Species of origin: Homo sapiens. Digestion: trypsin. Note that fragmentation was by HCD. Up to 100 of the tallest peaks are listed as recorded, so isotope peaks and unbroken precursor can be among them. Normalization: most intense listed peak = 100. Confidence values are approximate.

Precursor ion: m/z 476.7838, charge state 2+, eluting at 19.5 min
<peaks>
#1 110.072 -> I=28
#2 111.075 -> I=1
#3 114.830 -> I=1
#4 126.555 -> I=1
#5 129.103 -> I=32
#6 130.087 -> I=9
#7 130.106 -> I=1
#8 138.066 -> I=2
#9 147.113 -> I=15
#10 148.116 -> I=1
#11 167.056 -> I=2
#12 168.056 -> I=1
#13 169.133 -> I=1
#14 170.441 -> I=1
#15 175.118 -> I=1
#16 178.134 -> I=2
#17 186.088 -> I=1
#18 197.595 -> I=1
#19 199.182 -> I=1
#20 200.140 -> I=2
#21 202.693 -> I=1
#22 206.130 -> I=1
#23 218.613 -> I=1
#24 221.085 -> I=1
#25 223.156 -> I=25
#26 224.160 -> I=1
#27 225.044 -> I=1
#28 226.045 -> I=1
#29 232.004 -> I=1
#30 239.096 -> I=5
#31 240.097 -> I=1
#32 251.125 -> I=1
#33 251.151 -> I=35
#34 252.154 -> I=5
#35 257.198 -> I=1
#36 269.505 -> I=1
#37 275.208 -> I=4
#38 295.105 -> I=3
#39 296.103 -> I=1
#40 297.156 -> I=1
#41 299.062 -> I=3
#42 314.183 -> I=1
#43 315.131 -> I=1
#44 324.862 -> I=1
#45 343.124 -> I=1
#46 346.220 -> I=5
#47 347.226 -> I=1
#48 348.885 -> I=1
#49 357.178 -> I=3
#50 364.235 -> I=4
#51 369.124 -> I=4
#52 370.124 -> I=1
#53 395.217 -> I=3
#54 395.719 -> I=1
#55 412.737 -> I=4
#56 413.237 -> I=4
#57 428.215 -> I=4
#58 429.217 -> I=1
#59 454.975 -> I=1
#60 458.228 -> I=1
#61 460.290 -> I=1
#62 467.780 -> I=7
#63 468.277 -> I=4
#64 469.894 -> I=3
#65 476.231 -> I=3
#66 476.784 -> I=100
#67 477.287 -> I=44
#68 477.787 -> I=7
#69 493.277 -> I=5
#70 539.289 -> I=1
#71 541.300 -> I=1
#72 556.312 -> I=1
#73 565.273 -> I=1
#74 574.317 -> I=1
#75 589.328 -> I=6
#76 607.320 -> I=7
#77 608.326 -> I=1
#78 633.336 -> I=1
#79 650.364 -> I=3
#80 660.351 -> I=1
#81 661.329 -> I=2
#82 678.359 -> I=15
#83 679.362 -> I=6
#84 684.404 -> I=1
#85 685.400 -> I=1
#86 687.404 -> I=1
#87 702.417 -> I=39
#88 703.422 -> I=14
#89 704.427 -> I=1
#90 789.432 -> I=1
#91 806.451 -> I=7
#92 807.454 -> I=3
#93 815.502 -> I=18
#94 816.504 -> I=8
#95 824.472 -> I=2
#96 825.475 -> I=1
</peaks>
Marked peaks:
110.072 immonium H
111.075 immonium H isotope
129.103 y_1-H2O
130.087 y_1-NH3
130.106 y_1-H2O isotope
147.113 y_1
148.116 y_1 isotope
186.088 int(NA)
200.140 int(AK)
223.156 a_2
224.160 a_2 isotope
251.151 b_2
252.154 b_2 isotope
257.198 y_2-H2O
275.208 y_2
314.183 int(NAK)
315.131 int(ENA)
346.220 b_3-H2O
347.226 b_3-H2O isotope
357.178 int(LEN)
364.235 b_3
395.217 b_7-NH3++
395.719 b_7-NH3++ isotope
428.215 int(LENA)
429.217 int(LENA) isotope
460.290 y_4
467.780 prec-H2O++
468.277 prec-H2O++ isotope
476.784 prec++
477.287 prec++ isotope
477.787 prec++ 2nd isotope
493.277 b_4
589.328 y_5
607.320 b_5
608.326 b_5 isotope
650.364 a_6
660.351 b_6-H2O
661.329 b_6-NH3
678.359 b_6
679.362 b_6 isotope
684.404 y_6-H2O
685.400 y_6-H2O isotope
702.417 y_6
703.422 y_6 isotope
704.427 y_6 2nd isotope
789.432 b_7-NH3
806.451 b_7
807.454 b_7 isotope
815.502 y_7
816.504 y_7 isotope
Sequence: HLLENAKK, probability 99%
Mods: none
Elemental formula: C42H73N13O12
Matched intensity: 89%
Backbone bonds with an ion: 7 of 7
Protein: Antizyme inhibitor 2 (AZIN2, Q96A70)
Precursor neutral mass: 951.553 Da